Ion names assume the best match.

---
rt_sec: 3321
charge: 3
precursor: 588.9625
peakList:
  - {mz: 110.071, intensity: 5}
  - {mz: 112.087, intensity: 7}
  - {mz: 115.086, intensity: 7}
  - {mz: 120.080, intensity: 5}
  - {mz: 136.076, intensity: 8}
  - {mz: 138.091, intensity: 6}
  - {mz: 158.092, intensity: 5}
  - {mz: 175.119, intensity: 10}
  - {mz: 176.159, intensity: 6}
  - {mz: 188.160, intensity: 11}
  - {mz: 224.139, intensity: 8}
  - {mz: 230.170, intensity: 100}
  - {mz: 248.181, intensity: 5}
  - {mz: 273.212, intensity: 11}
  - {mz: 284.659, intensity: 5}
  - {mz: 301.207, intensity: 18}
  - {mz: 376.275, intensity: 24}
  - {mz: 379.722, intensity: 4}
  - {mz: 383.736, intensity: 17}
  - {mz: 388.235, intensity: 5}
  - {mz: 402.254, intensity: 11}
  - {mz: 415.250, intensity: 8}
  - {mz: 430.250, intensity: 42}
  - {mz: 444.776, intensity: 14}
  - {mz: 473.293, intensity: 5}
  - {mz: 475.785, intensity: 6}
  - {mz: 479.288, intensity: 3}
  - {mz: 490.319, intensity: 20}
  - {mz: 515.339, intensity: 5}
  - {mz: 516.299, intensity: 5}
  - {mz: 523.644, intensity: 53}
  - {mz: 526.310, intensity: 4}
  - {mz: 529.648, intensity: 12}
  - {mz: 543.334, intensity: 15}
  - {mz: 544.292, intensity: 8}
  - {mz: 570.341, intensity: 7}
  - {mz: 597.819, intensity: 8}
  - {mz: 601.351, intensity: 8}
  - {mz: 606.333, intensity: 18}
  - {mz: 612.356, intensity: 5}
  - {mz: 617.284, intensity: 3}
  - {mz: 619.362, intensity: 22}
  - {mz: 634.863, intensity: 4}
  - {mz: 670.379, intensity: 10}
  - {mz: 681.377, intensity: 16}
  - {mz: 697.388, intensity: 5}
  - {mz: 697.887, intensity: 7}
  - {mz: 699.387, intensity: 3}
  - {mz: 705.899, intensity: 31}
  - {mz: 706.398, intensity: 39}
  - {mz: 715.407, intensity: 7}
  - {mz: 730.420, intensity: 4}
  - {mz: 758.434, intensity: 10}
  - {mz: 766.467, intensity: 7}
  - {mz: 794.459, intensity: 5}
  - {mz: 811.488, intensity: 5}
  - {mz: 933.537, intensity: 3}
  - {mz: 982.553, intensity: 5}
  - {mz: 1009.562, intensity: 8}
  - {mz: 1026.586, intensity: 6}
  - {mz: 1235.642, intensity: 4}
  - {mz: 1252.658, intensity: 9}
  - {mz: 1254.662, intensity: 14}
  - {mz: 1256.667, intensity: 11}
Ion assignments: 376.275 is y1 +K[TMT6plex] | 490.319 is y2 +N | 619.362 is y3 +E | 388.235 is y4++ +R | 444.776 is y5++ +I | 301.207 is b1 +[TMT6plex]-A | 430.250 is b2 +E | 543.334 is b3 +I | 473.293 is y2-NH3 | 601.351 is y3-H2O | 758.434 is y4-NH3 | 379.722 is y4-NH3++ | 479.288 is y6-H3PO4++ | 612.356 is b4-H3PO4 | 273.212 is a1 | 402.254 is a2 | 515.339 is a3 | 112.087 is imm R-NH3 | 230.170 is tag ion
Ranked matches:
#1 [TMT6plex]-AEIS[Phospho]S[Phospho]IRENK[TMT6plex] 99%
Elemental formula: C63[13C]8H125N17[15N]2O28P2
Bonds covered: 8 of 9
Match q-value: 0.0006
From protein: Ankycorbin (RAI14, Q9P0K7)
Protein positions: 314-323
Observed mass: 1763.866 Da
Residues whose order the peaks leave open: none

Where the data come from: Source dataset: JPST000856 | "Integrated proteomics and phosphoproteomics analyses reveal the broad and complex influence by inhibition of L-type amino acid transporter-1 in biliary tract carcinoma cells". This sample is of Homo sapiens origin. Four biliary tract cancer cell lines were treated with the LAT1-specific inhibitor JPH203 to examine changes in protein expression and phosphorylation signalling. Treated and control samples of each cell line were labelled with tandem mass tags and analysed as whole proteome and as IMAC-enriched phosphoproteome, each labelled set split into several fractions. Proteins were proteolysed with trypsin. Run on Q Exactive.